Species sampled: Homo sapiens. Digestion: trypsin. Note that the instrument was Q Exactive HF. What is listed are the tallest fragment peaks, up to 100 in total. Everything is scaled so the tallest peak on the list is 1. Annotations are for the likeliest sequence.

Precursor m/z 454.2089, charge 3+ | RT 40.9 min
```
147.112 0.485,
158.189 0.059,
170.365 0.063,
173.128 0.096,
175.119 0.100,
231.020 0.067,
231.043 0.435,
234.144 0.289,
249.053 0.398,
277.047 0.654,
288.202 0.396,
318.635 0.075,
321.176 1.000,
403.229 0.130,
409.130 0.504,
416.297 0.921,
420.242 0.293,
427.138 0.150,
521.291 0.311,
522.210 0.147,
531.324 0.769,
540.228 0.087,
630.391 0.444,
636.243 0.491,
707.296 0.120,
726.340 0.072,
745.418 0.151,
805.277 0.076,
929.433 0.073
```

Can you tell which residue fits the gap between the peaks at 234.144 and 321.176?
Difference 87.032, in line with serine (S) (residue mass 87.032).

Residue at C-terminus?
Lysine, symbol K.

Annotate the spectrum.
321.176 [y3], 409.130 [b3-H2O], 147.112 [y1], 521.291 [y5], 420.242 [y4], 234.144 [y2], 427.138 [b3], 522.210 [b4-H2O], 707.296 [b6-H2O]

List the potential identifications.
- EC(cam)HLNADTVSSK (0.99)

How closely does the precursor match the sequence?
Theoretical m/z = 454.2102, thus error = -2.9 ppm.

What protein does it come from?
AP-2 complex subunit beta (AP2B1, P63010), residues 856 to 867.